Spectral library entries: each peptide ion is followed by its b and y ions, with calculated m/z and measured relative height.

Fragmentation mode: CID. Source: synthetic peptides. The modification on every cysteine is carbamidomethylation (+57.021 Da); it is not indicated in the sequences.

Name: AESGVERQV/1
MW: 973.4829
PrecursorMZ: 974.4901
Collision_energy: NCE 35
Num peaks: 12
288.119 2 b3
345.140 5 b4
402.246 109 y3
444.209 11 b5
531.289 15 y4
573.251 19 b6
630.357 14 y5
687.378 60 y6
729.353 257 b7
774.410 999 y7
857.411 86 b8
903.453 9 y8

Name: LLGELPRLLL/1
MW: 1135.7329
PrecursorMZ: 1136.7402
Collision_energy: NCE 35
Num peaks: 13
358.270 1 y3
413.239 31 b4
514.371 33 y4
526.324 23 b5
611.424 341 y5
623.376 8 b6
724.508 999 y6
779.477 324 b7
853.551 34 y7
892.561 129 b8
910.572 113 y8
1005.646 345 b9
1023.656 914 y9

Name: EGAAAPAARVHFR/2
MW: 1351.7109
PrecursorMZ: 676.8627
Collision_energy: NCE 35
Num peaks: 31
258.108 43 b3
322.187 44 y2
329.146 36 b4
393.230 9 y6^2+
398.209 11 b9^2+
400.183 37 b5
447.743 35 b10^2+
459.246 83 y3
477.275 116 y8^2+
497.235 18 b6
512.794 79 y9^2+
516.273 44 b11^2+
548.312 54 y10^2+
558.315 90 y4
568.273 15 b7
583.831 58 y11^2+
589.807 202 b12^2+
612.341 999 y12^2+
639.310 26 b8
714.416 14 y5
785.453 19 y6
795.411 57 b9
856.490 9 y7
894.479 110 b10
953.543 78 y8
1024.580 12 y9
1031.538 146 b11
1095.617 7 y10
1166.654 2 y11
1178.607 212 b12
1223.676 11 y12

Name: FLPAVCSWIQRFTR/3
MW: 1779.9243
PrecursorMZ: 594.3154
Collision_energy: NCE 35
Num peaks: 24
175.119 1 y1
212.121 1 y3^2+
261.160 128 b2
276.167 2 y2
290.172 2 y4^2+
354.201 2 y5^2+
358.213 3 b3
410.743 6 y6^2+
423.235 1 y3
429.250 14 b4
503.783 48 y7^2+
528.318 22 b5
547.299 10 y8^2+
627.314 30 y9^2+
676.848 40 y10^2+
712.367 24 y11^2+
753.390 6 b12^2+
760.893 999 y12^2+
775.381 2 b7
803.914 2 b13^2+
817.435 14 y13^2+
820.479 1 y6
961.460 3 b8
1352.689 1 y10

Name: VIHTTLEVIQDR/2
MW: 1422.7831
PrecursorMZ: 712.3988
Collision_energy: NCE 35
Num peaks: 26
213.160 1 b2
290.146 14 y2
333.203 13 b6^2+
350.219 124 b3
380.203 7 y6^2+
418.204 77 y3
447.258 2 b8^2+
451.266 59 b4
487.269 2 y8^2+
531.289 107 y4
552.314 50 b5
606.323 999 y10^2+
625.343 5 b11^2+
630.357 106 y5
662.865 47 y11^2+
665.398 84 b6
759.400 184 y6
794.441 67 b7
872.484 160 y7
893.509 80 b8
973.531 202 y8
1006.593 66 b9
1074.579 267 y9
1134.652 20 b10
1211.638 39 y10
1249.679 28 b11

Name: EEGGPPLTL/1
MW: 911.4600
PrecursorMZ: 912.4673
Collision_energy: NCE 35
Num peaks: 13
259.092 1 b2
316.114 1 b3
346.234 1 y3
373.135 1 b4
443.286 40 y4
470.188 11 b5
540.339 999 y5
567.241 13 b6
597.361 90 y6
654.382 202 y7
680.325 514 b7
781.373 614 b8
783.425 12 y8

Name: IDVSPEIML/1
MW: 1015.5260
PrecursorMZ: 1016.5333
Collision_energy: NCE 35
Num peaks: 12
328.187 5 b3
376.226 18 y3
415.219 30 b4
505.269 17 y4
512.271 16 b5
602.322 943 y5
641.314 325 b6
689.354 185 y6
754.398 945 b7
788.422 53 y7
885.439 999 b8
903.449 11 y8

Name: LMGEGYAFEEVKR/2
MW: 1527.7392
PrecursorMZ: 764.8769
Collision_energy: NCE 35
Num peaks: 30
245.132 34 b2
302.153 19 b3
303.214 61 y2
402.282 83 y3
404.222 18 y6^2+
431.196 59 b4
439.740 31 y7^2+
488.217 41 b5
521.272 47 y8^2+
531.325 132 y4
549.783 134 y9^2+
614.304 103 y10^2+
642.815 999 y11^2+
651.281 81 b6
660.367 163 y5
677.821 72 b12^2+
708.335 485 y12^2+
722.318 111 b7
807.436 431 y6
869.386 38 b8
878.473 607 y7
998.429 39 b9
1041.536 203 y8
1098.558 509 y9
1127.471 49 b10
1226.540 55 b11
1227.600 87 y10
1284.622 312 y11
1354.635 69 b12
1415.662 13 y12

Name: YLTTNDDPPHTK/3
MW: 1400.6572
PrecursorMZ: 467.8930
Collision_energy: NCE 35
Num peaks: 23
147.113 18 y1
193.113 7 y3^2+
248.160 35 y2
277.155 258 b2
290.166 930 y5^2+
347.680 70 y6^2+
378.202 39 b3
385.219 33 y3
479.250 20 b4
482.272 80 y4
512.738 63 y9^2+
563.262 999 y10^2+
577.759 46 b10^2+
579.325 309 y5
593.293 33 b5
619.804 126 y11^2+
628.283 50 b11^2+
694.352 29 y6
708.320 47 b6
809.379 4 y7
823.347 125 b7
923.422 12 y8
1125.517 1 y10

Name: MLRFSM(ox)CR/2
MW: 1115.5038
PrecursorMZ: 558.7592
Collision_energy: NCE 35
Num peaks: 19
175.119 525 y1
245.132 252 b2
274.654 90 b4^2+
285.112 37 y4^2+
318.170 185 b5^2+
335.150 261 y2
401.233 770 b3
436.697 261 y6^2+
471.703 266 b7^2+
482.185 999 y3
493.239 147 y7^2+
548.301 454 b4
569.217 290 y4
635.333 249 b5
716.285 951 y5
782.369 396 b6
872.387 49 y6
942.399 488 b7
985.471 31 y7

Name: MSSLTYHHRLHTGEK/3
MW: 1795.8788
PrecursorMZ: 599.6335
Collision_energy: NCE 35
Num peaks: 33
219.080 62 b2
276.155 6 y2
286.145 2 y5^2+
306.112 12 b3
333.177 4 y3
342.687 1 y6^2+
419.196 12 b4
420.738 21 y7^2+
434.225 27 y4
479.216 6 b8^2+
489.267 130 y8^2+
520.244 13 b5
557.797 165 y9^2+
571.283 35 y5
613.809 12 b10^2+
639.329 70 y10^2+
682.338 27 b11^2+
683.307 30 b6
684.367 26 y6
689.852 389 y11^2+
732.862 12 b12^2+
746.394 234 y12^2+
761.373 11 b13^2+
789.910 978 y13^2+
820.366 32 b7
825.894 154 b14^2+
833.426 999 y14^2+
840.469 12 y7
957.425 8 b8
977.528 12 y8
1114.586 3 y9
1226.610 2 b10
1277.650 1 y10

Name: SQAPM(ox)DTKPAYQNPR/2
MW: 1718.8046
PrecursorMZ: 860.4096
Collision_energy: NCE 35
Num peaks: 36
272.172 21 y2
287.135 22 b3
384.188 5 b4
386.215 34 y3
423.217 2 y7^2+
438.200 2 b8^2+
487.264 4 y8^2+
514.273 59 y4
522.245 1 b10^2+
531.223 14 b5
537.788 21 y9^2+
595.302 10 y10^2+
646.250 178 b6
667.806 10 b12^2+
668.819 9 y11^2+
677.337 72 y5
717.346 999 y12^2+
724.827 5 b13^2+
747.298 63 b7
748.374 46 y6
752.864 269 y13^2+
773.354 4 b14^2+
845.426 839 y7
875.393 34 b8
972.445 6 b9
973.521 143 y8
1043.483 12 b10
1074.569 672 y9
1189.596 61 y10
1206.546 21 b11
1334.604 22 b12
1336.631 11 y11
1433.684 63 y12
1448.647 27 b13
1504.721 10 y13
1545.700 5 b14

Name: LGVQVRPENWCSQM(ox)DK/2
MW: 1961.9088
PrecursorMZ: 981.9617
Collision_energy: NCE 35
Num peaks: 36
398.240 64 b4
409.175 177 y3
497.277 138 b9^2+
497.308 138 b5
537.234 54 y4
590.317 70 b10^2+
607.234 24 y9^2+
624.266 281 y5
653.409 999 b6
655.761 43 y10^2+
670.332 70 b11^2+
713.848 117 b12^2+
733.811 111 y11^2+
750.462 90 b7
777.878 458 b13^2+
783.345 165 y12^2+
784.296 342 y6
847.375 252 y13^2+
851.395 225 b14^2+
879.505 994 b8
896.909 289 y14^2+
908.909 607 b15^2+
925.420 266 y15^2+
970.376 181 y7
993.548 455 b9
1084.419 406 y8
1179.627 690 b10
1213.461 57 y9
1310.514 611 y10
1339.658 744 b11
1426.690 244 b12
1466.615 182 y11
1554.748 519 b13
1565.683 44 y12
1701.784 92 b14
1816.811 123 b15

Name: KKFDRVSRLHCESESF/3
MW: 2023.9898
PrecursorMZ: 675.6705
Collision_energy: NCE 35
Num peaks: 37
253.118 170 y2
257.197 16 b2
260.150 1 b4^2+
338.200 6 b5^2+
382.161 8 y3
387.735 13 b6^2+
404.266 5 b3
431.251 3 b7^2+
448.166 2 y7^2+
469.193 14 y4
504.708 4 y8^2+
509.301 30 b8^2+
519.293 2 b4
565.843 36 b9^2+
582.759 85 y9^2+
598.235 18 y5
626.275 70 y10^2+
634.373 220 b10^2+
753.860 177 y12^2+
758.266 84 y6
774.462 5 b6
778.909 257 b12^2+
861.494 8 b7
884.907 867 y14^2+
886.947 999 b14^2+
895.325 39 y7
930.463 523 b15^2+
948.955 738 y15^2+
1008.409 15 y8
1017.595 3 b8
1130.679 1 b9
1164.510 3 y9
1251.542 6 y10
1267.738 1 b10
1350.611 3 y11
1506.712 1 y12
1621.739 1 y13